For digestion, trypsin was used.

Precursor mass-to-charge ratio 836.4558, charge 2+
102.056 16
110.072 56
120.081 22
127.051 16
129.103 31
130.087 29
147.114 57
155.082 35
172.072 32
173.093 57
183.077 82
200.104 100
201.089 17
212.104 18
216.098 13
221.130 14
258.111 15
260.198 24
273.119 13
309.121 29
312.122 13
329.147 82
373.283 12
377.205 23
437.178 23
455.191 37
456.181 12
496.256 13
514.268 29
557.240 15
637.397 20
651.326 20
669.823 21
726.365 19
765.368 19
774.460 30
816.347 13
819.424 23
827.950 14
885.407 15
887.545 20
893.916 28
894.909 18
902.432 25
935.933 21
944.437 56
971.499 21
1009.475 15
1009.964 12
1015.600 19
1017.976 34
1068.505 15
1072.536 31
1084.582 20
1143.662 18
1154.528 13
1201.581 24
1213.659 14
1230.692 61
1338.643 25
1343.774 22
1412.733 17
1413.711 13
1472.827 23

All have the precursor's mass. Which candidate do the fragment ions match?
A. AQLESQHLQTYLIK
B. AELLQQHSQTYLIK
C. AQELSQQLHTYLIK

Candidate C. Tally of matched b and y ions: 10 for A, 6 for B and 14 for C.

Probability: 99%
Peak annotations: 147.114 -> y1+, 260.198 -> y2+, 373.283 -> y3+, 637.397 -> y5+, 774.460 -> y6+, 887.545 -> y7+, 1015.600 -> y8+, 1143.662 -> y9+, 1230.692 -> y10+, 1343.774 -> y11+, 1472.827 -> y12+, 200.104 -> b2+, 329.147 -> b3+, 1412.733 -> b12+, 129.103 -> y1-H2O+, 130.087 -> y1-NH3+, 1213.659 -> y10-NH3+, 183.077 -> b2-NH3+, 312.122 -> b3-NH3+, 827.950 -> parent-NH3++, 216.098 -> int SQ, 258.111 -> int QE, 102.056 -> Imm-E, 110.072 -> Imm-H